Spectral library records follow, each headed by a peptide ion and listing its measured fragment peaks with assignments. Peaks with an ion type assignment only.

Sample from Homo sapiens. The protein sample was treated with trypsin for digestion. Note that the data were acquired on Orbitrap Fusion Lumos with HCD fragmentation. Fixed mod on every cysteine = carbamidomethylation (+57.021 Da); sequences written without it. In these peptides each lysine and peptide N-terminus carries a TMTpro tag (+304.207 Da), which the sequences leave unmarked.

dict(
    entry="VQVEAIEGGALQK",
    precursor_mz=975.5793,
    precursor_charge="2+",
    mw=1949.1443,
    Mz=[305.214, 376.288, 404.283, 451.320, 532.341, 562.352, 579.379, 631.410, 692.463, 760.453, 803.495, 820.521, 831.490, 877.543, 944.574, 966.574, 967.068, 988.571, 1006.585, 1073.616, 1119.669, 1130.638, 1187.661, 1190.706, 1258.697, 1319.748, 1371.781, 1418.819, 1499.841, 1529.849, 1546.876],
    i=[33.6, 21.1, 50.7, 100.0, 42.9, 17.3, 72.3, 28.1, 49.9, 39.0, 10.9, 37.3, 54.6, 45.4, 35.1, 20.9, 38.7, 7.7, 44.2, 38.4, 18.6, 46.5, 13.0, 21.0, 71.1, 24.3, 42.8, 14.8, 32.4, 7.9, 18.5],
    ion=["cleaved tag", "a1", "b1", "y1", "b2", "y2-NH3", "y2", "b3", "y3", "b4", "y5-NH3", "y5", "b5", "y6", "b6", "parent-H2O^2+", "parent-NH3^2+", "y7-H2O", "y7", "b7", "y8", "b8", "b9", "y9", "b10", "y10", "b11", "y11", "b12", "y12-NH3", "y12"]
)
Certainty: 0.99

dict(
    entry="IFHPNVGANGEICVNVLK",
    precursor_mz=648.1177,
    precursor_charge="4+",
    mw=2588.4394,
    Mz=[186.123, 212.103, 214.118, 232.111, 260.106, 305.214, 374.149, 418.299, 451.320, 457.265, 506.799, 535.309, 564.404, 565.367, 570.828, 627.850, 656.360, 663.473, 674.431, 702.426, 711.876, 712.369, 720.882, 768.915, 777.424, 777.515, 857.439, 857.940, 876.584, 913.520, 1012.590],
    i=[8.1, 3.7, 7.6, 8.7, 4.8, 4.7, 8.8, 10.4, 60.6, 10.7, 11.5, 11.2, 85.7, 8.4, 19.6, 15.5, 27.6, 13.6, 6.2, 30.9, 3.2, 14.7, 100.0, 7.0, 36.0, 20.0, 12.3, 15.7, 4.4, 3.2, 3.7],
    ion=["NV-CO internal", "PN internal", "NV internal", "CV-CO internal", "CV internal", "cleaved tag", "CVN internal", "b1", "y1", "b5^2+", "b6^2+", "b7^2+", "y2", "b2", "b8^2+", "b9^2+", "b10^2+", "y3", "a3", "b3", "b11-H2O^2+", "b11-NH3^2+", "b11^2+", "b12-NH3^2+", "b12^2+", "y4", "b13^2+", "b13^2+ iso1", "y5", "b5", "b6"]
)
Certainty: 0.99

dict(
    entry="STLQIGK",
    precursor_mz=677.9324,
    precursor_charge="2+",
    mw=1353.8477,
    Mz=[305.214, 364.252, 392.246, 451.320, 475.283, 493.295, 508.342, 578.384, 588.368, 606.379, 621.426, 668.928, 669.421, 706.443, 731.476, 732.459, 734.437, 749.484, 819.526, 847.521, 862.569, 904.543, 963.615],
    i=[28.8, 4.3, 27.9, 35.1, 3.8, 22.2, 100.0, 14.6, 6.0, 39.5, 48.6, 11.0, 14.8, 13.0, 3.6, 9.7, 99.0, 35.8, 11.8, 67.9, 18.3, 20.1, 24.5],
    ion=["cleaved tag", "a1", "b1", "y1", "b2-H2O", "b2", "y2", "a3", "b3-H2O", "b3", "y3", "parent-H2O^2+", "parent-NH3^2+", "a4", "y4-H2O", "y4-NH3", "b4", "y4", "a5", "b5", "y5", "b6", "y6"]
)
Certainty: 0.99

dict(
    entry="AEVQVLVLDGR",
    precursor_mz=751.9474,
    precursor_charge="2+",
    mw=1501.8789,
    Mz=[158.092, 175.119, 215.114, 232.140, 305.214, 330.141, 347.168, 376.252, 460.251, 505.295, 559.320, 604.363, 672.404, 732.422, 771.472, 831.490, 899.531, 944.574, 998.598, 1043.642, 1127.641, 1156.723, 1271.749],
    i=[3.5, 7.8, 3.1, 100.0, 3.4, 3.3, 3.6, 11.9, 6.1, 13.1, 6.2, 10.6, 7.0, 20.5, 3.0, 21.2, 6.1, 22.5, 13.0, 12.2, 15.7, 3.1, 21.8],
    ion=["y1-NH3", "y1", "y2-NH3", "y2", "cleaved tag", "y3-NH3", "y3", "b1", "y4", "b2", "y5", "b3", "y6", "b4", "y7", "b5", "y8", "b6", "y9", "b7", "y10", "b8", "b9"]
)
Certainty: 0.99

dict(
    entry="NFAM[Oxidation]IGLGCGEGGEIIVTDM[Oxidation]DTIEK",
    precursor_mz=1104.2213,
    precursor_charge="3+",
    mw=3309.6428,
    Mz=[244.093, 305.214, 404.123, 419.258, 451.320, 479.144, 562.352, 566.326, 580.363, 637.364, 693.447, 720.401, 784.398, 794.494, 833.486, 869.488, 890.504, 897.483, 909.521, 954.504, 992.559, 1003.589, 1039.593, 1040.596, 1056.558, 1067.589, 1107.586, 1124.608, 1171.585, 1208.633, 1254.620, 1272.632, 1284.640, 1285.642, 1307.701, 1371.701, 1420.787, 1470.707, 1471.709, 1484.786, 1485.787, 1713.794, 1714.793],
    i=[11.5, 11.8, 12.3, 18.5, 76.2, 8.0, 18.0, 16.2, 100.0, 28.3, 28.2, 12.5, 57.5, 28.9, 9.3, 7.4, 9.8, 64.6, 18.2, 38.6, 8.7, 10.1, 8.0, 10.0, 12.1, 71.3, 17.9, 25.5, 17.5, 32.0, 7.3, 31.7, 15.9, 16.4, 20.5, 25.3, 11.2, 10.1, 14.3, 10.9, 12.0, 10.1, 14.6],
    ion=["GEG internal", "cleaved tag", "GCGE internal", "b1", "y1", "TDM[Oxidation]D internal", "y2-H2O", "b2", "y2", "b3", "y3", "b4-CH4SO", "b4", "y4", "b5-CH4SO", "a5", "b6-CH4SO", "b5", "y5", "b6", "y6-CH4SO", "b7-CH4SO", "a7", "a7 iso1", "y6", "b7", "b8-NH3", "b8", "y7", "y8-CH4SO", "y8-H2O", "y8", "b9", "b9 iso1", "y9-CH4SO", "y9", "y10-CH4SO", "b11", "b11 iso1", "y10", "y10 iso1", "b14", "b14 iso1"]
)
Certainty: 0.99

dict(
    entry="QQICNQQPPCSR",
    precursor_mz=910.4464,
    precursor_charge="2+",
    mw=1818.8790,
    Mz=[175.119, 262.151, 305.214, 405.278, 433.273, 502.208, 519.234, 561.332, 599.261, 616.287, 646.420, 674.416, 744.345, 834.447, 872.403, 901.940, 948.492, 986.447, 1076.549, 1077.550, 1146.477, 1176.609, 1177.616, 1204.606, 1259.562, 1370.606, 1371.599, 1387.621],
    i=[12.4, 5.2, 9.3, 11.1, 45.5, 6.2, 15.2, 35.0, 38.0, 100.0, 8.2, 21.5, 13.3, 8.8, 5.3, 12.1, 9.0, 12.6, 17.1, 18.8, 20.7, 8.5, 8.8, 32.7, 10.6, 8.3, 9.5, 12.2],
    ion=["y1", "y2", "cleaved tag", "a1", "b1", "y4-NH3", "y4", "b2", "y5-NH3", "y5", "a3", "b3", "y6", "b4", "y7", "parent-NH3^2+", "b5", "y8", "b6", "b6 iso1", "y9", "a7", "a7 iso1", "b7", "y10", "y11-NH3", "y11-NH3 iso1", "y11"]
)
Certainty: 0.99